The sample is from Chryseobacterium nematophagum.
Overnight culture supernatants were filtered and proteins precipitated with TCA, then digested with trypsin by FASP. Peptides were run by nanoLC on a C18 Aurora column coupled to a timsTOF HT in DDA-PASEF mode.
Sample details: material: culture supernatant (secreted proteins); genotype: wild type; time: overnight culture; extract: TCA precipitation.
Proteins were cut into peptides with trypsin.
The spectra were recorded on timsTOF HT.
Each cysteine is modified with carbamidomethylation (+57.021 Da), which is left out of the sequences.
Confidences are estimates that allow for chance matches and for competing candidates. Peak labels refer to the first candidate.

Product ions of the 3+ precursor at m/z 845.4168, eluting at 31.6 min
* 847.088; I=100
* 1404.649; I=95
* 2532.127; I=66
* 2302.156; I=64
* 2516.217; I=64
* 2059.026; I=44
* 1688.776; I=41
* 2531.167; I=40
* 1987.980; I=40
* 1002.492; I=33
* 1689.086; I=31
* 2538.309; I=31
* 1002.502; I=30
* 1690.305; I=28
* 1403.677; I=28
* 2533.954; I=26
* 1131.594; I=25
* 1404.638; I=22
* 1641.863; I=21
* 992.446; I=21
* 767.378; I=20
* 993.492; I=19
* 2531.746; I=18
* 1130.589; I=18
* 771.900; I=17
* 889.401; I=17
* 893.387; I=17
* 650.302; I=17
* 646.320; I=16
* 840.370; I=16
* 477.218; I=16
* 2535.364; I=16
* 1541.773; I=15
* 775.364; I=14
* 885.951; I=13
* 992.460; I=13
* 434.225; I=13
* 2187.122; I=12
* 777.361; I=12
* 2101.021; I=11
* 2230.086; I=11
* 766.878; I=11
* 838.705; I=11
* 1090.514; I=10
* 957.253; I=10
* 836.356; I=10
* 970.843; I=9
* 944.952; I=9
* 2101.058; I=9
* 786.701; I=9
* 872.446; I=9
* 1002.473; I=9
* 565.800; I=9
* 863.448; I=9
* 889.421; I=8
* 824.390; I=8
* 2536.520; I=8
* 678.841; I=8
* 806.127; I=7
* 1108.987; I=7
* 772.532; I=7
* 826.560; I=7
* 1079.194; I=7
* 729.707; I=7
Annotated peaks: 1404.649 [y13]; 2302.156 [y21]; 2059.026 [y19]; 1987.980 [y18]; 1002.492 [b9]; 1641.863 [b15]; 767.378 [y14++ 13C]; 993.492 [b18++]; 1130.589 [b10]; 771.900 [b14++]; 889.401 [b8]; 893.387 [y8]; 650.302 [y6]; 646.320 [b6]; 775.364 [b7]; 885.951 [b16++]; 992.460 [y9]; 434.225 [y4]; 2187.122 [y20]; 2101.021 [b19]; 2230.086 [b20]; 766.878 [y14++]; 944.952 [y17++]; 565.800 [b10++]; 678.841 [b12++]; 729.707 [y20+++]
Possible sequences:
* TMDKAVENIKPESVVENTN[Deamidated]ETGK (98%)
Modifications: deamidation on N19; Theoretical neutral mass: 2533.2218 Da; Precursor mass error: +2.7 ppm; Source protein: RHS repeat-associated core domain-containing protein (D1632_15395, A0A3M7L9P9); Residues: 978-1000; Taxon: Chryseobacterium nematophagum; Measured neutral mass: 2533.229 Da; Order taken from the database: T1-M2, P11-E12, S13-V14, T21-K23